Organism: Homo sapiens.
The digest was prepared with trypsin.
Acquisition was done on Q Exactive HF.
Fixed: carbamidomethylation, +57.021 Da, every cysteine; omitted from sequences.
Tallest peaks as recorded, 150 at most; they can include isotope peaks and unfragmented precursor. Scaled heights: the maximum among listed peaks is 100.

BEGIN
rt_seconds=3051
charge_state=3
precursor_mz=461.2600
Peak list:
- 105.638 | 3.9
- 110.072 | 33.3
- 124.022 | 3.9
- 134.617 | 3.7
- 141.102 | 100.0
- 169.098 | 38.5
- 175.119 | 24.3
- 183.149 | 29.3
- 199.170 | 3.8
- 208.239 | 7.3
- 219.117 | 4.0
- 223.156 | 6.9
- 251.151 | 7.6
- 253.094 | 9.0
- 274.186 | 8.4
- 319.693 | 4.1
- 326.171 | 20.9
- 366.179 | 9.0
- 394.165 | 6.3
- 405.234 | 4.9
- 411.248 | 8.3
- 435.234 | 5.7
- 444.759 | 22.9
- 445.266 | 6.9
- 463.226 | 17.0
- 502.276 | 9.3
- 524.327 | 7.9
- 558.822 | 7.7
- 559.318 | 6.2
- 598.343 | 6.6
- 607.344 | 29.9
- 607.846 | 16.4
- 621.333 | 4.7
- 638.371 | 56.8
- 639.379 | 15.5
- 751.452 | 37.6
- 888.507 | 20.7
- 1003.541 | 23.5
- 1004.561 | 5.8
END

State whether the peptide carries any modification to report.
No, none.

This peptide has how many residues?
Residues: 12.

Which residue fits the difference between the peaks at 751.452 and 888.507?
Here the gap is 137.055, a match for histidine (H) with its residue mass of 137.059.

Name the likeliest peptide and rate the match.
{"PAPLDHINLHVR": "99%"}

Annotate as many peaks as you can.
110.07 -> imm(H); 141.10 -> a2; 169.10 -> b2; 175.12 -> y1; 223.16 -> int HI-CO; 251.15 -> int HI; 253.09 -> int DH; 274.19 -> y2; 319.69 -> y5++; 326.17 -> int PLD; 366.18 -> int LDH; 405.23 -> y10+++; 411.25 -> y3; 444.76 -> y7++; 463.23 -> int PLDH; 502.28 -> y8++; 524.33 -> y4; 558.82 -> y9++; 559.32 -> y9++ isotope; 598.34 -> y10-H2O++; 607.34 -> y10++; 607.85 -> y10++ isotope; 621.33 -> y5-NH3; 638.37 -> y5; 639.38 -> y5 isotope; 751.45 -> y6; 888.51 -> y7; 1003.54 -> y8